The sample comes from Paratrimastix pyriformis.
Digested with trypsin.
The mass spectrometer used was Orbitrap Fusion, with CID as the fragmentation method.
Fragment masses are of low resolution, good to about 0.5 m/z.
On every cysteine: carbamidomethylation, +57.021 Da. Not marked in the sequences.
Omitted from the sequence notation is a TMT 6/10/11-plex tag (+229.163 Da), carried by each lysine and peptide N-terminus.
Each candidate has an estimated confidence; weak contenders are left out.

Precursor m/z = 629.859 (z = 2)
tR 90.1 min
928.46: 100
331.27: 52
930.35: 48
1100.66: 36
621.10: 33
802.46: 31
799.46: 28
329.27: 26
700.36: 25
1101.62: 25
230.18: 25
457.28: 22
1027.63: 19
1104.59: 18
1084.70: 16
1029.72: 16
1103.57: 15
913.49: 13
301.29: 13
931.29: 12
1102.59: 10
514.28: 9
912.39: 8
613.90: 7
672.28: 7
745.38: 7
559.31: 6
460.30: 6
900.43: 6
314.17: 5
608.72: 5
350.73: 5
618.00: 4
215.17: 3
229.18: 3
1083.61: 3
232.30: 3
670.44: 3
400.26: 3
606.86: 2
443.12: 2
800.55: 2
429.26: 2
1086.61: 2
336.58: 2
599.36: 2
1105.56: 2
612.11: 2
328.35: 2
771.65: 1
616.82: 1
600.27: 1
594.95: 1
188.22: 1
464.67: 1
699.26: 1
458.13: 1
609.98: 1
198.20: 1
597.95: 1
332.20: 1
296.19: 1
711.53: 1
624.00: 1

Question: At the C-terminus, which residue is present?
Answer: Arginine (R)

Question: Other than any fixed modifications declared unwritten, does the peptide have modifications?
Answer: None to report.

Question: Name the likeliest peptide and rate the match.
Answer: VQGWVEVGR
Probability correct: 0.99
Lower-ranked matches: nothing close

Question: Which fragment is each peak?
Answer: 232.30 [y2], 331.27 [y3], 460.30 [y4], 559.31 [y5], 745.38 [y6], 802.46 [y7], 930.35 [y8], 329.27 [b1], 457.28 [b2], 514.28 [b3], 700.36 [b4], 799.46 [b5], 928.46 [b6], 1027.63 [b7], 1084.70 [b8], 215.17 [y2-NH3], 314.17 [y3-NH3], 443.12 [y4-NH3], 912.39 [y8-H2O], 913.49 [y8-NH3], 301.29 [a1], 429.26 [a2], 900.43 [a6], 621.10 [precursor-H2O 2+], 458.13 [b2 13C], 800.55 [b5 13C], 931.29 [y8 13C]

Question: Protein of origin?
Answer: Phosphoenolpyruvate synthase (PAPYR_4885, A0ABQ8UKY7), residues 275 to 283; it is shared, with other genes numbering 1.